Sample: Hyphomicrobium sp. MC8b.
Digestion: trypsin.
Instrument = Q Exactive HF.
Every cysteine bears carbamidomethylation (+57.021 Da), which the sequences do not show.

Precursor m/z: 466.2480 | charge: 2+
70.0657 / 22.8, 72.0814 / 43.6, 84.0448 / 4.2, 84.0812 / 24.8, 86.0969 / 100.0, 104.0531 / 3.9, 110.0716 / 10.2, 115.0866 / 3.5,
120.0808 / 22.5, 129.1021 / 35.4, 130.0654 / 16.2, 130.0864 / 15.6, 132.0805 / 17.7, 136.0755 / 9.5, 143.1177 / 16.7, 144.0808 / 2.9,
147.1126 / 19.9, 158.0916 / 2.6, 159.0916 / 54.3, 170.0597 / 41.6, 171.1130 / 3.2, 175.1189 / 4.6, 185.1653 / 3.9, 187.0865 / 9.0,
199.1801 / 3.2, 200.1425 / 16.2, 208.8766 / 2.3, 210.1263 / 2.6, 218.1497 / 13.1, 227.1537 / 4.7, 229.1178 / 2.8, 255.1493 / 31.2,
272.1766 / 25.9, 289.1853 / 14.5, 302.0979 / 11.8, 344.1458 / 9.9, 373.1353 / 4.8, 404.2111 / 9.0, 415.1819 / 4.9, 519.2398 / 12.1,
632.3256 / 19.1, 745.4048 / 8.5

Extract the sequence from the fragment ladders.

For precursor m/z 466.2480 and charge 2+: neutral mass 930.481 Da.

y ladder, read from the C-terminal end, beginning with water plus a proton (19.018):
y1 147.1126: +128.0948 = K
y2 218.1497: +71.0371 = A
y3 289.1853: +71.0356 = A
y4 404.2111: +115.0258 = D
y5 519.2398: +115.0287 = D
y6 632.3256: +113.0858 = L/I
y7 745.4048: +113.0792 = L/I
From: last y ion; to: whole peptide (MH+); difference: 186.08 = W

Result: WLLDDAAK, 930.481 Da (calculated). Caveat: nothing in these steps tells L from I.

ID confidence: secure
Matched peaks:
| m/z | ion |
|---|---|
| 84.0812 | immonium K-NH3 |
| 86.0969 | immonium L/I |
| 129.1021 | y1-H2O |
| 130.0864 | y1-NH3 |
| 147.1126 | y1 |
| 159.0916 | immonium W |
| 218.1497 | y2 |
| 229.1178 | LD internal |
| 272.1766 | a2 |
| 289.1853 | y3 |
| 302.0979 | DDA internal |
| 344.1458 | LDD internal |
| 373.1353 | DDAA internal |
| 404.2111 | y4 |
| 415.1819 | LDDA internal |
| 519.2398 | y5 |
| 632.3256 | y6 |
| 745.4048 | y7 |